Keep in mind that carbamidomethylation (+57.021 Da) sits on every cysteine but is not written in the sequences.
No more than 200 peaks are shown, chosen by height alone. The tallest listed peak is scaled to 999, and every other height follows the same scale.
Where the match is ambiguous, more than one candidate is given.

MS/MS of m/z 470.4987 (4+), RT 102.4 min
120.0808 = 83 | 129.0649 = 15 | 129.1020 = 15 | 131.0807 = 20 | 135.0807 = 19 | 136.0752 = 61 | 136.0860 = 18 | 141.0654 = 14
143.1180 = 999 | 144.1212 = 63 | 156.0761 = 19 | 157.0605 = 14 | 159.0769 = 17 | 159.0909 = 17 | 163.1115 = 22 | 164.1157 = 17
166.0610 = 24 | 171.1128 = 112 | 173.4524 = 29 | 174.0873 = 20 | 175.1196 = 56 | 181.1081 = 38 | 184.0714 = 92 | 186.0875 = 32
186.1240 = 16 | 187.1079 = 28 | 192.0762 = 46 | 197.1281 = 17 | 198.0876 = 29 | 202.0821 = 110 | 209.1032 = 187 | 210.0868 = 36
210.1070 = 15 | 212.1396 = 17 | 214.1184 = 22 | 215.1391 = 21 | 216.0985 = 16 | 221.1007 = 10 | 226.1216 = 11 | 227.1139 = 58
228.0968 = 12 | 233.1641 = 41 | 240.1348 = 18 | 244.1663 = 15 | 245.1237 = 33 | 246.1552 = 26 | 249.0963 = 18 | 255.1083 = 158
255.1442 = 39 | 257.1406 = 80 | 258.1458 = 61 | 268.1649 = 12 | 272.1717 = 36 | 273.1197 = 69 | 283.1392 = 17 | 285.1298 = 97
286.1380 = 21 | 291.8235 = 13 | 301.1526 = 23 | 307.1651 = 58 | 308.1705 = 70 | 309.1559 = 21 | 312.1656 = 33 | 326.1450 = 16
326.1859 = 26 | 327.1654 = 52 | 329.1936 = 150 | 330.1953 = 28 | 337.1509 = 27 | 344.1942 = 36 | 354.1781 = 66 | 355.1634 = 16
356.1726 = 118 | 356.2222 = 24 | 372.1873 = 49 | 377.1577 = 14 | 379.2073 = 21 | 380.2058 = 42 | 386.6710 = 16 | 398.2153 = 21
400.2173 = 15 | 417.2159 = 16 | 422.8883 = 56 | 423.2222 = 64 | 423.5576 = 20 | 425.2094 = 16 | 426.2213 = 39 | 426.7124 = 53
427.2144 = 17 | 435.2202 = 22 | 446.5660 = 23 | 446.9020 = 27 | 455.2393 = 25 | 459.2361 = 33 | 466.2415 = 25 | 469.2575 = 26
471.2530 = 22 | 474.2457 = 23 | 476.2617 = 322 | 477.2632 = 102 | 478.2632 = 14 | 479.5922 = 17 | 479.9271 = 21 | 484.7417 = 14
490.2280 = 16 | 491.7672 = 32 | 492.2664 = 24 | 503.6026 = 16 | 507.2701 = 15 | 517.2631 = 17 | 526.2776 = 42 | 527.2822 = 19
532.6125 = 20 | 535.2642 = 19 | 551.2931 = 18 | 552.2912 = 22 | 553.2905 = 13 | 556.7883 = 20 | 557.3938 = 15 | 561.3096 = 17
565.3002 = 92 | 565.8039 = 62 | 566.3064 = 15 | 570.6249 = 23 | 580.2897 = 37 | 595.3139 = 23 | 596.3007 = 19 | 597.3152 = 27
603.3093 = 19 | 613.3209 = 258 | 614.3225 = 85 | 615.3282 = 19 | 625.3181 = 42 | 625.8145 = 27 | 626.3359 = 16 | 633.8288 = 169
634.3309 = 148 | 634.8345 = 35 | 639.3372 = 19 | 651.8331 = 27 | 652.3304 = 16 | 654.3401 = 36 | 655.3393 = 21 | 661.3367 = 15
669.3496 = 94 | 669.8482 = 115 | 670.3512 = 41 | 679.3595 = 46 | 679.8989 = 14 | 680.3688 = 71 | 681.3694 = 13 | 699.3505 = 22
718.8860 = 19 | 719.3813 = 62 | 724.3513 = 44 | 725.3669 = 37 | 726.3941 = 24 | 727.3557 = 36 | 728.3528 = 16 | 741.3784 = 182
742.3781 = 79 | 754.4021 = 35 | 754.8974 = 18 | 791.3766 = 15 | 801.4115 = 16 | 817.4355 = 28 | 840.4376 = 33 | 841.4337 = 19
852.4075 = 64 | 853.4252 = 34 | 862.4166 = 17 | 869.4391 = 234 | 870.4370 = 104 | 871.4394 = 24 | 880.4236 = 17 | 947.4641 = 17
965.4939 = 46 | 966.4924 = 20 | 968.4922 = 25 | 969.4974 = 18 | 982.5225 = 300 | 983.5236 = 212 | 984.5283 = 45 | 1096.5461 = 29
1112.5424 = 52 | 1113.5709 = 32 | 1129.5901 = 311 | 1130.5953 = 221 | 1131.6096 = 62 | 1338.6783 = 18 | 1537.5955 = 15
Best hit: GIGGSAVAHFLQQHFGPR
P(correct): 0.99
Calculated mass: 1877.9649 Da
Error: +0.4 ppm
Share of listed intensity explained: 68%
Bond coverage: 15 of 17
From protein: Prenylcysteine oxidase 1-like (PCYOX1L, Q8NBM8)
Residues: 35-52
Organism: Homo sapiens
Neutral mass: 1877.966 Da
Termini: one end was not made by the enzyme
Interpreted peaks: 120.08 imm F, 131.08 int. SA-CO, 141.07 int. SA-H2O, 143.12 a2, 144.12 a2 13C, 159.08 int. SA, 171.11 b2, 175.12 y1, 181.11 int. AH-CO, 184.07 int. GGS-H2O, 198.09 int. GSA-H2O, 202.08 int. GGS, 209.10 int. AH, 210.11 int. AH 13C, 216.10 int. GSA, 240.13 int. SAV-H2O, 255.14 y2-NH3, 258.15 int. SAV, 272.17 y2, 273.12 int. GGSA, 307.17 y5++, 308.17 int. VAH, 312.17 y3-NH3, 329.19 y3, 330.20 y3 13C, 344.19 a5, 354.18 b5-H2O, 356.17 int. AHF, 372.19 b5, 379.21 int. AVAH, 422.89 y10+++, 423.22 y10+++ 13C, 423.56 y10+++ 13C2, 425.21 b6-H2O, 426.71 y7-NH3++, 427.21 y7-NH3++ 13C, 435.22 y7++, 446.57 y11+++, 446.90 y11+++ 13C, 455.24 int. VAHF, 459.24 y4-NH3, 466.24 prec-NH3++++, 469.26 int. AHFL, 476.26 y4, 477.26 y4 13C, 478.26 y4 13C2, 479.59 y12+++, 479.93 y12+++ 13C, 491.77 y8++, 492.27 y8++ 13C, 507.27 int. LQQH, 526.28 int. HFLQ, 527.28 int. HFLQ 13C, 551.29 y15+++, 556.79 y9-NH3++, 565.30 y9++, 565.80 y9++ 13C, 566.31 y9++ 13C2, 595.31 b8-H2O, 596.30 y5-NH3, 625.32 b13-NH3++, 625.81 b13-NH3++ 13C, 633.83 b13++, 634.33 b13++ 13C, 634.83 b13++ 13C2, 669.35 y11++, 669.85 y11++ 13C, 670.35 y11++ 13C2, 718.89 y12++, 724.35 y6-NH3, 741.38 y6, 742.38 y6 13C, 754.40 y13++, 754.90 y13++ 13C, 852.41 y7-NH3, 869.44 y7, 870.44 y7 13C, 871.44 y7 13C2, 965.49 y8-NH3, 966.49 y8-NH3 13C, 982.52 y8, 983.52 y8 13C, 984.53 y8 13C2, 1129.59 y9, 1130.60 y9 13C

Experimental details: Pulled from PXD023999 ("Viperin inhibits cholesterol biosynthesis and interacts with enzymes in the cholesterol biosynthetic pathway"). Species of origin: Homo sapiens. The proteins were cleaved with trypsin. The instrument was Orbitrap Fusion, and the fragmentation method was HCD.